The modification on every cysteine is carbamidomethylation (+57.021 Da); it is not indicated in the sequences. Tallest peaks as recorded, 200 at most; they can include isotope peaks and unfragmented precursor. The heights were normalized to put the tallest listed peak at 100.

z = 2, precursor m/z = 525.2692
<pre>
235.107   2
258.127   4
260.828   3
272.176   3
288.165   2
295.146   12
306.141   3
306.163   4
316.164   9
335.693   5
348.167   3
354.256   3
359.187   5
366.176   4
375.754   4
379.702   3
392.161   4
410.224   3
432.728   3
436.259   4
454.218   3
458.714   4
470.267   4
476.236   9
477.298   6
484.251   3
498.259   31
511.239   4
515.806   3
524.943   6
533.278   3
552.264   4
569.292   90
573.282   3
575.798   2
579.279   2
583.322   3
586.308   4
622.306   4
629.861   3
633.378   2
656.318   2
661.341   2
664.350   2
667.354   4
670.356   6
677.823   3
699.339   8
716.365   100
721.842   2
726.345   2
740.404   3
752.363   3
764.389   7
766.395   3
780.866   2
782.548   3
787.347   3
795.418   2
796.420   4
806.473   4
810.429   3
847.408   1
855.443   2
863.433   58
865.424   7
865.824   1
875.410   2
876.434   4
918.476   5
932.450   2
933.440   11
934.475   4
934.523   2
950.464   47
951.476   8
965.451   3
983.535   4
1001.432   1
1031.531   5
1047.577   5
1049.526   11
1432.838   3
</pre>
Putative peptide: VSFFAWHR, 99%
Elemental formula: C52H68N14O10
Calculated mass: 1048.5243 Da
Mass error: -0.4 ppm
Matched intensity: 61%
Protein match: C-type lectin domain family 11 member A (CLEC11A, Q9Y240)
Protein positions: 259-266
Taxon: Homo sapiens
Order taken from the database: W6-R8
Peak identities: y3 at 498.259, y4 at 569.292, y5 at 716.365, y6 at 863.433, y7 at 950.464, y4-NH3 at 552.264, y5-NH3 at 699.339, y7-H2O at 932.450, y7-NH3 at 933.440, b3-H2O at 316.164, precursor at 1049.526, int(SF) at 235.107, int(FF) at 295.146

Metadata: Species of origin: Homo sapiens. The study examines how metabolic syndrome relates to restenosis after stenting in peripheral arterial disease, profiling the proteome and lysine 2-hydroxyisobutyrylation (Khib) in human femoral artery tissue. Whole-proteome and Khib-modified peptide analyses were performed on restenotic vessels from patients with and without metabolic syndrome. Digestion protease: trypsin. These spectra were measured on timsTOF Pro. The software merged each recognised isotope cluster into one peak at charge 1.